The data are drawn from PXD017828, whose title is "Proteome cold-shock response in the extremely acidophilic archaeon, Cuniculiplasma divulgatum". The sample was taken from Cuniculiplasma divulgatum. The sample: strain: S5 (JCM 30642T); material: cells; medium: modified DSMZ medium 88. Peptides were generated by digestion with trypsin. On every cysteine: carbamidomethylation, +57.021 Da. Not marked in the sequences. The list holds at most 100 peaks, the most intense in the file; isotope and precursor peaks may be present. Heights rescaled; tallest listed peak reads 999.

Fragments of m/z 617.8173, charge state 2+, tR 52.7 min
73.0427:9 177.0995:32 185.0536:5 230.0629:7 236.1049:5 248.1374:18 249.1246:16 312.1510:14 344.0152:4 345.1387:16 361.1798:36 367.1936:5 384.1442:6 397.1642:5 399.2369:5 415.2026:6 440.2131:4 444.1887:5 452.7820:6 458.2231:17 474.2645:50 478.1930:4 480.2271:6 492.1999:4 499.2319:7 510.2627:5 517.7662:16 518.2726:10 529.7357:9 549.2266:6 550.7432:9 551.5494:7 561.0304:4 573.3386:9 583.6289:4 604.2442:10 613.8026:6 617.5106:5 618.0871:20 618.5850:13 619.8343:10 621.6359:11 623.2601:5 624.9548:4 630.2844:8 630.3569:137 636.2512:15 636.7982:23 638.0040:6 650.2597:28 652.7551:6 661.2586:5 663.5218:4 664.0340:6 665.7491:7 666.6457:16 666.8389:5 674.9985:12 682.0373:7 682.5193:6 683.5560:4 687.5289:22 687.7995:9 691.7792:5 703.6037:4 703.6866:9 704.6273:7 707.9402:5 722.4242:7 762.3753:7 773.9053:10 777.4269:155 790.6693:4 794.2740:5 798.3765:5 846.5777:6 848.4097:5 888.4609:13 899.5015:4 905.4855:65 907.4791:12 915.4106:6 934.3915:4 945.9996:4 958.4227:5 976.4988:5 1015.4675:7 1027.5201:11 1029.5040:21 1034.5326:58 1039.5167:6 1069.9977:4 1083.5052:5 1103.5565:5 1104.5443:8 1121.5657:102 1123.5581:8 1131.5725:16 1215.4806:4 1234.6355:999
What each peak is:
b3-H2O+	312.15
int. SEQ	345.14
y3+	361.18
b4-H2O+	440.21
b4+	458.22
y4+	474.26
y9++	517.77
y9++ 13C	518.27
y5+	573.34
y6+	630.36
y7+	777.43
y8-NH3+	888.46
y8+	905.49
y9+	1034.53
y10-H2O+	1103.56
y10-NH3+	1104.54
y10+	1121.57
parent+	1234.64
Suggested sequence: ISEQFGVLGER
Confidence: 90%
Explained intensity: 72%
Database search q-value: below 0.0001
Measured neutral mass: 1233.620 Da